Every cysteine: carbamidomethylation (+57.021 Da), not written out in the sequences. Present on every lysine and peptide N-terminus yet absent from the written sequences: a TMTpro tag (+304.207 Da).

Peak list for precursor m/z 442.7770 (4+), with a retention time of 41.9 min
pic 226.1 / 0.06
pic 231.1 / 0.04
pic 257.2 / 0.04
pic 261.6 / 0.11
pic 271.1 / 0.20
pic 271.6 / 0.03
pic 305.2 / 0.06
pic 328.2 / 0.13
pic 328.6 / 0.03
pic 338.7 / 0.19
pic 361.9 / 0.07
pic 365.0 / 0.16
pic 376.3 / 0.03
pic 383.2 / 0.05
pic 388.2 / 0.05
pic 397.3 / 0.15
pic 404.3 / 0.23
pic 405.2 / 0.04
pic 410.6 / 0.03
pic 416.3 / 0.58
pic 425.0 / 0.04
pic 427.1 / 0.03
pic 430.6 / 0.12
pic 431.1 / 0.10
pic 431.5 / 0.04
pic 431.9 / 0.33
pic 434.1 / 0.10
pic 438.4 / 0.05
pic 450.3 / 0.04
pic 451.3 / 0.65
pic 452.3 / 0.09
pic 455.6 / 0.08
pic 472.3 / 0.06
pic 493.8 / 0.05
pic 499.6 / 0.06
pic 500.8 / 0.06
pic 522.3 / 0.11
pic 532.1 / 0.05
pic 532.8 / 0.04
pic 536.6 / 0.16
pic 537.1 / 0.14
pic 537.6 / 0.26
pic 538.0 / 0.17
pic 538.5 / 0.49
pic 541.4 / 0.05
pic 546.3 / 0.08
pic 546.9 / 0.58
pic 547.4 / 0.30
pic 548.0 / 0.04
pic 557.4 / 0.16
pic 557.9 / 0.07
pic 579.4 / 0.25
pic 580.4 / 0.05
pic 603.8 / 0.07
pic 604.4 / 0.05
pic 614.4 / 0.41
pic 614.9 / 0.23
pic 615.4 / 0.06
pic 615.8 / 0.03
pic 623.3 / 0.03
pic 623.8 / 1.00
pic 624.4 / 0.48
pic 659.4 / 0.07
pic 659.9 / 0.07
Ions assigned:
623.8 → b9 2+
451.3 → y1
546.9 → b7 2+
416.3 → b9 3+
614.4 → y9 2+
579.4 → y3
404.3 → b1
271.1 → b2 2+
338.7 → y4 2+
538.0 → b7-H2O 2+
557.4 → y8 2+
328.2 → b3 2+
522.3 → y2
452.3 → y1 isotope
580.4 → y3 isotope
541.4 → b2
405.2 → b1 isotope
Top candidate: VHNLRPAPGAK (prob. 0.99)
Mods: only the fixed ones; Chemical formula: C67[13C]14H136N20[15N]4O19; Theoretical neutral mass: 1767.0765 Da; Matched intensity: 50%; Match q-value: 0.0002; Source protein: Large ribosomal subunit protein uL15 (rplO, A0A291QDY6); Location: 9-19; Species: Streptomyces formicae; Measured neutral mass: 1767.079 Da; Stretches of unproven order: L4-A7

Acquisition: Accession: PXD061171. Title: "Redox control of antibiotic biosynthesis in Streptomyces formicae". The sample was prepared from Streptomyces formicae. Recorded for this sample: material: whole-cell biomass; medium: SFM agar; time: 5 days growth. Proteins were digested with trypsin. Peptides were fragmented with CID and the spectra were recorded on Orbitrap Eclipse. Fragment m/z values are accurate only to about 0.5.